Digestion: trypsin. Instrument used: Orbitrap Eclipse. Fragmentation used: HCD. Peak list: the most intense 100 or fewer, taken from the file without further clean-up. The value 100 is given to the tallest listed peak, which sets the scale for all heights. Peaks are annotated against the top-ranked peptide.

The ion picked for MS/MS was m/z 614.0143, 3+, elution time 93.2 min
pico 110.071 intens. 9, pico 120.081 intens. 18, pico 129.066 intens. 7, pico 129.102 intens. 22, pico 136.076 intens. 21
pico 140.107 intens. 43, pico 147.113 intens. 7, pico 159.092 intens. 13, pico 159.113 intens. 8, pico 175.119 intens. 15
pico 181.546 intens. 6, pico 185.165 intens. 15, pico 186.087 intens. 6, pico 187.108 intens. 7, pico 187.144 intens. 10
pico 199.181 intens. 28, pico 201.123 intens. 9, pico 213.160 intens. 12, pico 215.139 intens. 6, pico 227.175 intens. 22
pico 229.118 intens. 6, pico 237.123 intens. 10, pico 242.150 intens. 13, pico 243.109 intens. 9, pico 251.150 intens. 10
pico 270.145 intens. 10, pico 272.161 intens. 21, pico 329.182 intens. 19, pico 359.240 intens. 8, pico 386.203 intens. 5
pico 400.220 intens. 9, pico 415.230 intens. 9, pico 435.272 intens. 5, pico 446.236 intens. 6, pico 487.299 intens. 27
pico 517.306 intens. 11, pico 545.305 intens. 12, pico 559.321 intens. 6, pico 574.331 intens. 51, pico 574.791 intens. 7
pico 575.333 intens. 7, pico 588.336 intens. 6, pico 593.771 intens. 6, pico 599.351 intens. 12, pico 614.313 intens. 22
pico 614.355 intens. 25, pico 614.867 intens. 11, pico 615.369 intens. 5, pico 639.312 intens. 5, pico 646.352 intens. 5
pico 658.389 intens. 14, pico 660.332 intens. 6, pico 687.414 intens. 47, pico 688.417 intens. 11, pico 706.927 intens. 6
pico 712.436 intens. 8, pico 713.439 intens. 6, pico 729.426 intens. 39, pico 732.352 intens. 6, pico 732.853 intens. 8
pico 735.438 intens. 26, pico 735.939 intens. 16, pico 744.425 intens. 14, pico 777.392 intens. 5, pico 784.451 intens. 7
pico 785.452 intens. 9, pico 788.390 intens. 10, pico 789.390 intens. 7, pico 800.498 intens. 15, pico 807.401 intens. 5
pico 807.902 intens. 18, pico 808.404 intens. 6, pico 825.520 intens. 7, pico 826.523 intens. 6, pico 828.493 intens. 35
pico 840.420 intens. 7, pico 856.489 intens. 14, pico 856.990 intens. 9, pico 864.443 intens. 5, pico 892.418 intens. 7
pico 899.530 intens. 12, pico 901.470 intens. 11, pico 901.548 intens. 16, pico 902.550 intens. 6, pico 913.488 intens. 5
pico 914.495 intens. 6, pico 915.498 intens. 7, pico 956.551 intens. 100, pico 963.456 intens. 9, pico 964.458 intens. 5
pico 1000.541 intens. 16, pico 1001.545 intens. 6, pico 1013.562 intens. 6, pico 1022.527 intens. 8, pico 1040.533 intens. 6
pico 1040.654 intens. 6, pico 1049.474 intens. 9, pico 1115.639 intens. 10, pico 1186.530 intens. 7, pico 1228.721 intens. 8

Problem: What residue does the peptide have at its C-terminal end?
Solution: That is lysine (K).

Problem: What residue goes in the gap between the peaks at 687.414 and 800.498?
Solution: It works out to 113.084, which fits leucine or isoleucine (L/I) (residue mass 113.084).

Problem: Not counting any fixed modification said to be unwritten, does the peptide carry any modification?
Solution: Yes, list propionylation on K7.

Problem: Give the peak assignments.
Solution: 147.113 y1; 487.299 y4; 574.331 y5; 687.414 y6; 800.498 y7; 901.548 y8; 1115.639 y10; 1228.721 y11; 706.927 y12²⁺; 735.438 y13²⁺; 856.489 y16²⁺; 129.066 b2; 186.087 b3; 243.109 b4; 840.420 b9; 1040.533 b11; 129.102 y1-H2O; 1022.527 b11-H2O; 575.333 y5 isotope; 688.417 y6 isotope; 735.939 y13²⁺ isotope; 856.990 y16²⁺ isotope; 902.550 y8 isotope

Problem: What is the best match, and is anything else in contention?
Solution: GAGGQGK[+56.0262]LDVTILSPSRK, probability 0.85

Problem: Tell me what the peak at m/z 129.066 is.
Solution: The peak at m/z 129.066 belongs to b2, i.e. the first 2 residues (GA), charge 1+.

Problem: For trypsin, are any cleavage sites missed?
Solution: 1, after R17.

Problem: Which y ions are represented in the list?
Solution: y1, y4, y5, y6, y7, y8, y10, y11, y12, y13 and y16.

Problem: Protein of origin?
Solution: Filamin-B (FLNB, O75369, Homo sapiens), residues 970 to 987.